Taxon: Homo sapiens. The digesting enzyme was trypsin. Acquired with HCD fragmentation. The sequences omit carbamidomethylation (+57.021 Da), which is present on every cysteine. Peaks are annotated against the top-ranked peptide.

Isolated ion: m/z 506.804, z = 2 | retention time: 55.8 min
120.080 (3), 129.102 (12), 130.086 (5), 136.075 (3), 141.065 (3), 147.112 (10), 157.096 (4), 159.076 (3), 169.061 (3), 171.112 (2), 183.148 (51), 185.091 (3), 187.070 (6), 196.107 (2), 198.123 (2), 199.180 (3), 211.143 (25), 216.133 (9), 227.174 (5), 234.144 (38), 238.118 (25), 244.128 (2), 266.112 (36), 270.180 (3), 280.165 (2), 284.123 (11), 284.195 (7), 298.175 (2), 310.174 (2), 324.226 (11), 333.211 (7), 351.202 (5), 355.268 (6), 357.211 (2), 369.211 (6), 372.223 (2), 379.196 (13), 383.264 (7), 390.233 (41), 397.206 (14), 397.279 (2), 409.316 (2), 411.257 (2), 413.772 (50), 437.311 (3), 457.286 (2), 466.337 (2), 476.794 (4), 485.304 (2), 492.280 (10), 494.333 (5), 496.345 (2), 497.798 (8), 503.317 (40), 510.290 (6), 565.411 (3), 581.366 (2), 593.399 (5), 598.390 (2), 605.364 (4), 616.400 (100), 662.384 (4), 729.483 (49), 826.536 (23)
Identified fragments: 129.10 (y1-H2O+), 130.09 (y1-NH3+), 147.11 (y1+), 157.10 (internal GV), 159.08 (a2+), 169.06 (b2-H2O+), 171.11 (internal LG), 183.15 (internal PI-CO), 185.09 (internal SP), 187.07 (b2+), 199.18 (internal IL-CO), 211.14 (internal PI), 216.13 (y2-H2O+), 227.17 (internal IL), 234.14 (y2+), 244.13 (internal GVS), 266.11 (b3-H2O+), 270.18 (internal LGV), 280.17 (internal SPI-H2O), 284.12 (b3+), 284.20 (internal LLG), 298.18 (internal SPI), 324.23 (internal PIL), 333.21 (y3+), 357.21 (internal LGVS), 369.21 (a4+), 372.22 (y4-H2O+), 379.20 (b4-H2O+), 383.26 (internal LLGV), 390.23 (y4+), 397.21 (b4+), 397.28 (internal ILLG), 411.26 (internal SPIL), 413.77 (y8++), 437.31 (internal PILL), 457.29 (y9++), 485.30 (y5-H2O+), 492.28 (b5-H2O+), 494.33 (internal PILLG), 497.80 (parent-H2O++), 503.32 (y5+), 510.29 (b5+), 593.40 (internal PILLGV), 598.39 (y6-H2O+), 605.36 (b6-H2O+), 616.40 (y6+), 662.38 (b7-H2O+), 729.48 (y7+), 826.54 (y8+)
Potential peptides: {"(ac)-GSPILLGVSK": 0.99}
Modified residues: acetylation on the N-terminus
Elemental formula: C46H81N11O14
Theoretical neutral mass: 1011.5964 Da
Protein: Interleukin-37 (IL37, Q9NZH6)
Residues: 106-115
Taxon: Homo sapiens
Precursor neutral mass: 1011.593 Da
Stretches of unproven order: none